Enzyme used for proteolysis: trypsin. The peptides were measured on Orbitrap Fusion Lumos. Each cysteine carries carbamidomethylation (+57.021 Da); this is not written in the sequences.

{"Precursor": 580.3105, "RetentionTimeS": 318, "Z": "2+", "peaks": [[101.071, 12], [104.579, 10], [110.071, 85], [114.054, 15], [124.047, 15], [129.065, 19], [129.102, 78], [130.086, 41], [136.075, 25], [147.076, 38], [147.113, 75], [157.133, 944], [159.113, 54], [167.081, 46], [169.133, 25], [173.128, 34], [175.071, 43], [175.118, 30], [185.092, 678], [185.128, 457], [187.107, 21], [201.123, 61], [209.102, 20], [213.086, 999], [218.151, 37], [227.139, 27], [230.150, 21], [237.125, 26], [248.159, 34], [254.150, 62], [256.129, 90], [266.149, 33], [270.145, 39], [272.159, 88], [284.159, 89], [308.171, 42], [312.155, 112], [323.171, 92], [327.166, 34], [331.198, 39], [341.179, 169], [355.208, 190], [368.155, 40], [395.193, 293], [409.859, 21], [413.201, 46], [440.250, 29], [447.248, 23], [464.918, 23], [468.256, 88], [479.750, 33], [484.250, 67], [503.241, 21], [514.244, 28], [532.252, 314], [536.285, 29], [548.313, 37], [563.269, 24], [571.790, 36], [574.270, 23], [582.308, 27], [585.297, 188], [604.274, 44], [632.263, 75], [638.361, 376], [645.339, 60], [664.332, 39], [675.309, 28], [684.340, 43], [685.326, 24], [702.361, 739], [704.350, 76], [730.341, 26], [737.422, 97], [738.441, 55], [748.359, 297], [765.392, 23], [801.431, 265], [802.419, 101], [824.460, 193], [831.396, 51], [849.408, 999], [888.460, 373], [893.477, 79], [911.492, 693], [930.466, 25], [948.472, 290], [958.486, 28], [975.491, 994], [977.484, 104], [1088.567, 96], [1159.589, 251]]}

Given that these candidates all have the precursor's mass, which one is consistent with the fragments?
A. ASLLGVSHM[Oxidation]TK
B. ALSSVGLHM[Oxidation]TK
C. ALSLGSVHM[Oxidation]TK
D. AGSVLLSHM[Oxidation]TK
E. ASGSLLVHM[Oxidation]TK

Option B. The counts of b and y ions that match are 7 for A, 13 for B, 9 for C, 6 for D and 5 for E.

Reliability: 99%
Fragment annotation: 110.071 (imm H) | 129.102 (y1-H2O) | 130.086 (y1-NH3) | 147.076 (int SS-CO) | 147.113 (y1) | 157.133 (a2) | 159.113 (int SV-CO) | 173.128 (int LS-CO) | 175.071 (int SS) | 185.128 (b2) | 187.107 (int SV) | 201.123 (int LS) | 230.150 (y2-H2O) | 248.159 (y2) | 254.150 (b3-H2O) | 272.159 (b3) | 308.171 (int GLH) | 323.171 (y5^2+) | 331.198 (y3-CH4SO) | 341.179 (b4-H2O) | 395.193 (y3) | 440.250 (b5-H2O) | 468.256 (y4-CH4SO) | 514.244 (y4-H2O) | 532.252 (y4) | 536.285 (y10-NH3^2+) | 548.313 (p-CH4SO^2+) | 571.790 (p-NH3^2+) | 638.361 (y6-CH4SO) | 645.339 (y5) | 684.340 (y6-H2O) | 685.326 (y6-NH3) | 702.361 (y6) | 801.431 (y7) | 824.460 (y8-CH4SO) | 888.460 (y8) | 911.492 (y9-CH4SO) | 975.491 (y9) | 1088.567 (y10)